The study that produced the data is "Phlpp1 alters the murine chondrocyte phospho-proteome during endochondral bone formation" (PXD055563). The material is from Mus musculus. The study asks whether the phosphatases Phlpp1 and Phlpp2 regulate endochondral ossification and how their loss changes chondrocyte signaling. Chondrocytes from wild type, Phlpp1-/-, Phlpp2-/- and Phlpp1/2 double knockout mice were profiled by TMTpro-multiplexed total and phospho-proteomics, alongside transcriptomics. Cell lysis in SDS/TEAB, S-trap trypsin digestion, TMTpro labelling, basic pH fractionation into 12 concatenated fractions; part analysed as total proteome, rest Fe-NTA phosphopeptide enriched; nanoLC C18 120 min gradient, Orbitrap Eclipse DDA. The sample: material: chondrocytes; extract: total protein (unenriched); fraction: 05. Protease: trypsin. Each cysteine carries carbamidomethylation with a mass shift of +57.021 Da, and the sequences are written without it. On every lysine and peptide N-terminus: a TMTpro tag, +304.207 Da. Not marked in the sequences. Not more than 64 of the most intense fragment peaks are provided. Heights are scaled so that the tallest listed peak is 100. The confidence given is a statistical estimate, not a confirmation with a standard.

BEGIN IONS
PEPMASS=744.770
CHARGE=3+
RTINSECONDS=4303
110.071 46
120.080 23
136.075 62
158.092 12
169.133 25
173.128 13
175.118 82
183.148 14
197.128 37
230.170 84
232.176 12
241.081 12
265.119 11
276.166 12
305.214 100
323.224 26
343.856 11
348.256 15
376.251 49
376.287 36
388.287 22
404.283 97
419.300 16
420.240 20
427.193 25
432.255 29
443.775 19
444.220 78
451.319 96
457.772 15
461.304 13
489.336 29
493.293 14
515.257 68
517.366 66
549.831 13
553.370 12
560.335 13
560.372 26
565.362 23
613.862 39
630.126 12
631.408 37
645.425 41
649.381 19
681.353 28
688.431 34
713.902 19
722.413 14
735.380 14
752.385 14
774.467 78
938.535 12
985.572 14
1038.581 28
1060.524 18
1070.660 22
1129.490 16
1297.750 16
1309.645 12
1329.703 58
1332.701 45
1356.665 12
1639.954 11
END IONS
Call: RLNPEALQAEQLNK - 0.99
Modifications: only the fixed ones
Explained intensity: 18%
Cleavages seen: 8 of 13
From protein: Zinc finger transcription factor Trps1 (Trps1, Q925H1)
Order not shown by the fragments: R1-E5, Q11-L12
Peak identities: {"intact tag": 305.21, "y(1)": 451.32, "b(8)++": 613.86, "y(2)": 565.36, "b(9)++": 649.38, "b(10)++": 713.90, "b(9)": 1297.75, "b(5)++": 457.77, "b(6)": 985.57, "b(6)++": 493.29, "b(7)++": 549.83}